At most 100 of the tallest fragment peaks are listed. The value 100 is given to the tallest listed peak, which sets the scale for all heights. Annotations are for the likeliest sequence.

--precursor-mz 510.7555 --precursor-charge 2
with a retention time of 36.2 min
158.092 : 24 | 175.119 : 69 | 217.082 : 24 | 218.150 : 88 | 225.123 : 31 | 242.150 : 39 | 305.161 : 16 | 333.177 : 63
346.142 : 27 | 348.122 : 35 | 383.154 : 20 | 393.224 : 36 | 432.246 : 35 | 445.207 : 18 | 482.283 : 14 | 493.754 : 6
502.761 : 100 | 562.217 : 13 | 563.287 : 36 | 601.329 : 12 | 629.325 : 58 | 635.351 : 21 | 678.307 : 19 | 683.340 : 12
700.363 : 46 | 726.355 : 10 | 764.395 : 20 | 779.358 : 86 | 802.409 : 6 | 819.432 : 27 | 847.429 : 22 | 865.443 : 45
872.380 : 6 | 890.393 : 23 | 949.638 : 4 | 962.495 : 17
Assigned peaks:
y2	218.150
b2-17	225.123
b2	242.150
y3	333.177
int. DMV	346.142
int. TDM	348.122
y4	432.246
y8-18^2	445.207
y5	563.287
y6	678.307
y7	779.358
y8-17	890.393
Peptide call: LQTDMVDAK (0.99)
Mods: none
Formula: C42H73N11O16S
Calculated monoisotopic mass: 1019.4957 Da
Precursor mass error: +0.7 ppm
Share of listed intensity explained: 44%
Cleavages seen: 6 of 8
Order not fixed by the main ion series: L1-Q2, A8-K9

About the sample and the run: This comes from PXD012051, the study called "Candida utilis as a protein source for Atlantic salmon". The biological material was derived from Salmo salar. Sample conditions: material: blood plasma. Protein cleavage by trypsin. The instrument used was Q Exactive.